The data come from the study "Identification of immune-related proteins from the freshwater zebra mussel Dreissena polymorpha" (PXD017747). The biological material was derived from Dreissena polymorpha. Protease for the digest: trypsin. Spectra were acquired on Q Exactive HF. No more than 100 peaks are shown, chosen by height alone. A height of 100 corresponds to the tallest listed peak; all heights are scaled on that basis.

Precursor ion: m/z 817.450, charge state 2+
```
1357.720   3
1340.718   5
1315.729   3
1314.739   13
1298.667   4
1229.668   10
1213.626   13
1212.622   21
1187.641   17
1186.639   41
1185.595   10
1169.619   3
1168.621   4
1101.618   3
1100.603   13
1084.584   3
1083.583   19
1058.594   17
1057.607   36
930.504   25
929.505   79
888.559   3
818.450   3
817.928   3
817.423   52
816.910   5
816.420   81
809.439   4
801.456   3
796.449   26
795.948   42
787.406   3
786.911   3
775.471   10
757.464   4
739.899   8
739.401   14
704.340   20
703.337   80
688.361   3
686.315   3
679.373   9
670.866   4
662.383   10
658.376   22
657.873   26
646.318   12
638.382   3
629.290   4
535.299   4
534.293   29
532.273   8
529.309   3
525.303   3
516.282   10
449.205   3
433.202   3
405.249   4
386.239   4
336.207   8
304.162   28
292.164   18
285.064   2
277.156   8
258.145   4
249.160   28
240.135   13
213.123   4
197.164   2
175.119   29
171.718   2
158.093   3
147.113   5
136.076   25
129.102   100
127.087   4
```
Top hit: LYKEK(+43.01)LLGNVEER
Conf.: moderate, 80%
Measured neutral mass: 1632.885 Da
Peak labels: immonium Y at 136.076, y1-NH3 at 158.093, y1 at 175.119, int. KE-H2O at 240.135, a2 at 249.160, int. KE at 258.145, b2 at 277.156, int. YK at 292.164, y2 at 304.162, b3 at 405.249, y3 at 433.202, b4-H2O at 516.282, y4 at 532.273, b4 at 534.293, b4 13C at 535.299, y5-NH3 at 629.290, y5 at 646.318, y11-NH3²⁺ at 670.866, y11²⁺ at 679.373, y6-NH3 at 686.315, b5-NH3 at 688.361, y6 at 703.337, y6 13C at 704.340, b6-NH3 at 801.456, y8 at 929.505, y8 13C at 930.504, y9-NH3 at 1083.583, y9-NH3 13C at 1084.584, y9 at 1100.603, y10-NH3 at 1212.622, y10-NH3 13C at 1213.626, y10 at 1229.668, y11-NH3 at 1340.718